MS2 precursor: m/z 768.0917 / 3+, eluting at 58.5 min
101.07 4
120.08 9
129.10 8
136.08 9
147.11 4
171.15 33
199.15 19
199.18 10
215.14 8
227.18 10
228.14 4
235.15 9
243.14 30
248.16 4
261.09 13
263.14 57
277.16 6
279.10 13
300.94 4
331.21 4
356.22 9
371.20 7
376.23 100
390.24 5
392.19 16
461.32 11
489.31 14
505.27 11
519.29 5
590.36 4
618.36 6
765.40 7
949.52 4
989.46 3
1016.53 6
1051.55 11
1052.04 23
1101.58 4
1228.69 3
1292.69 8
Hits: {"LEQLEGVKIPVM(ox)AIDITNFR": 0.90}
Calculated mass: 2301.2403 Da
Backbone bonds with an ion: 5 of 19
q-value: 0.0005
Stretches of unproven order: L1-E2, L4-I9, P10-M12, A13-I14, D15-R20
Identified fragments:
101.07,imm(Q)
120.08,imm(F)
215.14,a2
243.14,b2
371.20,b3
765.40,y6
949.52,y8
1292.69,y11

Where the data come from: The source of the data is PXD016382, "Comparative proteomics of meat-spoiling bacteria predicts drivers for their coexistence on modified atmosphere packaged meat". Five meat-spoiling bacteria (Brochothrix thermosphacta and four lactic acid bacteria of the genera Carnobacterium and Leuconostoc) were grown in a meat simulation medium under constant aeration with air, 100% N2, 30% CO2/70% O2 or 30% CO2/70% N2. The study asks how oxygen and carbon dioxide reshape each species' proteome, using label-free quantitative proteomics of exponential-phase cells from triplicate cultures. Digest: trypsin. Mass spectrometer Q Exactive HF-X, fragmentation HCD.